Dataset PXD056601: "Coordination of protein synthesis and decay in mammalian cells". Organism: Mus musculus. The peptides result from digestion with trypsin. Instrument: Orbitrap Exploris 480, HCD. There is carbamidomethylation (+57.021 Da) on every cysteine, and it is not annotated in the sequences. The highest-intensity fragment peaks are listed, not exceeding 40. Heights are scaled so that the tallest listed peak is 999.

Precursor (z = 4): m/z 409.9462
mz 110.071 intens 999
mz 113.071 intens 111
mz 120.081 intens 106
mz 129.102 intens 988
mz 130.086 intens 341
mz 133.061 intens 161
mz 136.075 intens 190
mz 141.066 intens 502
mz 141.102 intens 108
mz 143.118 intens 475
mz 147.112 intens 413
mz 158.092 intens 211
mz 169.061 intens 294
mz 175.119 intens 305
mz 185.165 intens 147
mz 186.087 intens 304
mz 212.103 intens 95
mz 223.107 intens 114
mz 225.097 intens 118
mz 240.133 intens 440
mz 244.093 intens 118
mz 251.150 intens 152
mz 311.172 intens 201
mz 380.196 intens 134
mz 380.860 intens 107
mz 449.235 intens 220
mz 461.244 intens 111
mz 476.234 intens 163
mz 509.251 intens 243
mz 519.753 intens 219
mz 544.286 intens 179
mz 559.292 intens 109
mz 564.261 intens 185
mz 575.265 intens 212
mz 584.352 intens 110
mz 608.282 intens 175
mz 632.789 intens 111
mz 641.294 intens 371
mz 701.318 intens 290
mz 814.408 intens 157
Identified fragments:
147.112,y1
449.235,y4
564.261,y5
701.318,y6
814.408,y7
476.234,y8 2+
519.753,y9 2+
641.294,y11 2+
186.087,b2
129.102,y1-H2O
130.086,y1-NH3
575.265,y10-NH3 2+
169.061,b2-NH3
158.092,a2
225.097,internal SH
244.093,internal DQ
251.150,internal HL
110.071,immonium H
Top hit: ANAVDQSHLHDSSQK (almost certain)
Error: -2.7 ppm; Matched intensity: 58%; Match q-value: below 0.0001; Observed mass: 1635.756 Da